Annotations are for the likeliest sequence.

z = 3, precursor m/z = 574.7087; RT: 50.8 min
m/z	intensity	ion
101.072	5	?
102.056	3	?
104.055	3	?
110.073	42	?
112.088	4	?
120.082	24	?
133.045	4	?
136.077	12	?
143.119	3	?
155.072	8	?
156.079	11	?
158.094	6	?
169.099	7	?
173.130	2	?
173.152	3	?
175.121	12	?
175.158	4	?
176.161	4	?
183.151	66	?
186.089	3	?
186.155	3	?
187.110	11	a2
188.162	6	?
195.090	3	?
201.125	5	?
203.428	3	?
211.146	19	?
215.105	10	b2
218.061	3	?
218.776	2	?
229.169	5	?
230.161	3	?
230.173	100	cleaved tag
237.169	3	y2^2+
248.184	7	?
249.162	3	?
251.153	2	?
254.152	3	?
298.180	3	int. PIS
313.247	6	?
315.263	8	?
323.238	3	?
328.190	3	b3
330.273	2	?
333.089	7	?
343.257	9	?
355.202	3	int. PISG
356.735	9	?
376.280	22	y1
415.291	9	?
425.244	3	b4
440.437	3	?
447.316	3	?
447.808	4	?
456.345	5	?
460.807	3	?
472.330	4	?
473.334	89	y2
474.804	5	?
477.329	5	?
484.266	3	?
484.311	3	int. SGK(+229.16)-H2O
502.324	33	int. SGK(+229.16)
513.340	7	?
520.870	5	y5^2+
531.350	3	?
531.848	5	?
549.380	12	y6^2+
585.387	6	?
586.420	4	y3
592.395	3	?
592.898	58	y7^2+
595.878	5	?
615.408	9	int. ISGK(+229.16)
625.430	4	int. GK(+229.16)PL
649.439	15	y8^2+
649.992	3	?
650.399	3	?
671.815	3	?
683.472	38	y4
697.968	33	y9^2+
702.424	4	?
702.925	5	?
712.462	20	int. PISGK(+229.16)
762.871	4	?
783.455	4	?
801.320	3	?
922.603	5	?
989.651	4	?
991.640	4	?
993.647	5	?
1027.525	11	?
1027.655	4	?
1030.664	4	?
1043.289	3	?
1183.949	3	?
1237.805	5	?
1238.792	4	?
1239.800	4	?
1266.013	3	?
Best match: VDIPISGK(+229.16)PLPK(+229.16) - high
Modifications: a TMT 6/10/11-plex tag on K8 and a TMT 6/10/11-plex tag on K12; Calculated mass: 1721.0857 Da; Cleavages seen: 10 of 11; Source protein: Titin (Ttn, A2ASS6); Measured neutral mass: 1721.104 Da; Residues the ladder does not order: V1-D2

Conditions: Sample conditions: organism: Mus musculus; material: skin; treatment: vehicle (propylene glycol, ethanol, water); time: 1 week; fraction: 4. Cleavage enzyme: trypsin. The measurements used Q Exactive as the mass spectrometer and HCD for fragmentation.